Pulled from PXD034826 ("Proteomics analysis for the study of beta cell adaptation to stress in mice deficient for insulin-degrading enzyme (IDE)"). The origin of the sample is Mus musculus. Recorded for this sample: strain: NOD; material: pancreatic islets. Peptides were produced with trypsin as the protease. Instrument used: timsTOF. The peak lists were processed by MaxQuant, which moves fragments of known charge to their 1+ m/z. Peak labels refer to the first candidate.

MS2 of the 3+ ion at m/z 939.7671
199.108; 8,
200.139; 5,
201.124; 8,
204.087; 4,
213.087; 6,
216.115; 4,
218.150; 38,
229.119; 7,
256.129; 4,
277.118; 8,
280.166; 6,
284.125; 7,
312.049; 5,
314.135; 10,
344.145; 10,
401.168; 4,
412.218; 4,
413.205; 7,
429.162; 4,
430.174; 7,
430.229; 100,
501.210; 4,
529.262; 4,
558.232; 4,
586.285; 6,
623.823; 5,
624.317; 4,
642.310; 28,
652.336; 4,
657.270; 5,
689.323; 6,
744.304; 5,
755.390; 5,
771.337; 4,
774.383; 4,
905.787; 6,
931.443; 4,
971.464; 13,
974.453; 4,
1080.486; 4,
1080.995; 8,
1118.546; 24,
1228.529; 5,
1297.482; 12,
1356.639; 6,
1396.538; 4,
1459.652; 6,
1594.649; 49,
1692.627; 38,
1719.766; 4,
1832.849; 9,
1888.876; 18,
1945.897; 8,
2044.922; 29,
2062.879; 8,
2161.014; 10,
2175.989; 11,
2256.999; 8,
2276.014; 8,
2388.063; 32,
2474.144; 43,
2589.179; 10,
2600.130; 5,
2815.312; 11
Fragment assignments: 218.150 = y2 +AK; 430.229 = y4 +PD; 642.310 = y6 +PD; 755.390 = y7 +I; 1118.546 = y10 +PEH; 623.823 = y11^2 +K; 774.383 = y13^2 +WD; 1888.876 = y16 +PED; 2161.014 = y18 +SK(+57.02); 1080.995 = y18^2; 2276.014 = y19 +D; 2474.144 = y21 +PT; 2589.179 = y22 +D; 229.119 = b2 +ID; 344.145 = b3 +D; 657.270 = b6 +PTD; 744.304 = b7 +S; 2062.879 = b17; 2175.989 = b18 +I; 2388.063 = b20 +PD; 2600.130 = b22 +PD; 200.139 = y2-H2O; 412.218 = y4-H2O; 413.205 = y4-NH3; 201.124 = a2; 199.108 = int PT; 213.087 = int DP; 284.125 = int PDA; 314.135 = int DPT; 401.168 = int PTDS; 429.162 = int DDPT; 586.285 = int PTDSK(+57.02); 689.323 = int PEHIPD
Hits:
- IDDPTDSK(+57.02)PEDWDKPEHIPDPDAK (35%)
- IDDPTDSKPED(+57.02)WDKPEHIPDPDAK (25%)
- IDDPTDSKPE(+57.02)DWDKPEHIPDPDAK (5%)